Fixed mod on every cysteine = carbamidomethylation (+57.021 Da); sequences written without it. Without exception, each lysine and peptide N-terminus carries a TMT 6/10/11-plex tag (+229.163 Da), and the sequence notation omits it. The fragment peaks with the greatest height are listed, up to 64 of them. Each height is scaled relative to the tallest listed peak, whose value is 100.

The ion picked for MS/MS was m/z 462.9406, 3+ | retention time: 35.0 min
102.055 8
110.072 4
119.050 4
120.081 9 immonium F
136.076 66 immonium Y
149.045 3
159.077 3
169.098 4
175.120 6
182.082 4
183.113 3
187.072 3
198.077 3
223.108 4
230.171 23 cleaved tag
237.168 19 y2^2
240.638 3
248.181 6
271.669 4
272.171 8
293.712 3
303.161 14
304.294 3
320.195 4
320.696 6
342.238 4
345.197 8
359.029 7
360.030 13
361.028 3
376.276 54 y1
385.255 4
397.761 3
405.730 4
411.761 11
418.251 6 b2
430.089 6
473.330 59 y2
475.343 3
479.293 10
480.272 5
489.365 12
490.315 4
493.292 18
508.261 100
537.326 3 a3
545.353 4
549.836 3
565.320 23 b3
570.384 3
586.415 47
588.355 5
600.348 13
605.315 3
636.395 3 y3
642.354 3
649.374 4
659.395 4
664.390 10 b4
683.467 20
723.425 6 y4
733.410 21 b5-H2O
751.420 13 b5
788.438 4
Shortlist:
* STFVSYPK (confidence 99%)
Calculated mass: 1385.7960 Da; Bonds covered: 6 of 7; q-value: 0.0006; Precursor neutral mass: 1385.800 Da; Order taken from the database: S1-T2

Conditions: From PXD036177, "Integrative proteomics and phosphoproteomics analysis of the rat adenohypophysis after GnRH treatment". The biological material was derived from Rattus norvegicus. Experimental condition: material: adenohypophysis; multiplexed conditions: negative control and GnRH (gonadorelin) treated. Proteins were digested with trypsin. The spectra come from Q Exactive HF, and fragmentation was by HCD.